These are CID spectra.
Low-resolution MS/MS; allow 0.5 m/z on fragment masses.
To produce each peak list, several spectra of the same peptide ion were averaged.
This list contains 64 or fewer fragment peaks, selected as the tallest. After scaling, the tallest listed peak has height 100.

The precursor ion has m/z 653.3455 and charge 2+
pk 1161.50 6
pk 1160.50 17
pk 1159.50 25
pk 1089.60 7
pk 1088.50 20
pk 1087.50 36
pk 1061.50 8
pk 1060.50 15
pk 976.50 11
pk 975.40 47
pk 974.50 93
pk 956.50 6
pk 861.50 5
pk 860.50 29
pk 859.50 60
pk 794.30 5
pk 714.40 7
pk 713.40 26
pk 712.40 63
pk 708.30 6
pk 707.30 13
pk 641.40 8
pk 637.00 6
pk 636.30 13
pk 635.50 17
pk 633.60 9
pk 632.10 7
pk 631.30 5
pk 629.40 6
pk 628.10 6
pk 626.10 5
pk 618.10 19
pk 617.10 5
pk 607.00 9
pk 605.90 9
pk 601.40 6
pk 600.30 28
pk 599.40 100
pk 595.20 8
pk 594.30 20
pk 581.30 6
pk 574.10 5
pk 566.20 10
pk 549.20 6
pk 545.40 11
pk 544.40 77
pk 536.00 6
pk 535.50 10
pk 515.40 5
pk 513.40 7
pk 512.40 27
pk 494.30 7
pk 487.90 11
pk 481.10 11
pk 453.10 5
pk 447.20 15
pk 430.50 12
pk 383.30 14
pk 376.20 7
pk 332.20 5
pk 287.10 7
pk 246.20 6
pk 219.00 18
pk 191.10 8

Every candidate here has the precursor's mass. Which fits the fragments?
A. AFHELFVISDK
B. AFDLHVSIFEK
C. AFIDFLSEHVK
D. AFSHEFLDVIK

C, namely AFIDFLSEHVK. How many b and y ions does each candidate match? 6 for A, 10 for B, 20 for C and 6 for D.

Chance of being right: 99%
Peaks accounted for: a2 at 191.10 | b2 at 219.00 | y2 at 246.20 | b3 at 332.20 | y3 at 383.30 | y7 2+ at 430.50 | b4 at 447.20 | y8 2+ at 487.90 | y4-H2O at 494.30 | y4 at 512.40 | y4 isotope at 513.40 | y9-H2O 2+ at 535.50 | y9 2+ at 544.40 | y5-H2O at 581.30 | b5 at 594.30 | b5 isotope at 595.20 | y5 at 599.40 | y5 isotope at 600.30 | y10 2+ at 618.10 | b6 at 707.30 | b6 isotope at 708.30 | y6 at 712.40 | y6 isotope at 713.40 | b7 at 794.30 | y7 at 859.50 | y7 isotope at 860.50 | y8-H2O at 956.50 | y8 at 974.50 | y8 isotope at 975.40 | b9 at 1060.50 | b9 isotope at 1061.50 | y9 at 1087.50 | y9 isotope at 1088.50 | b10 at 1159.50 | b10 isotope at 1160.50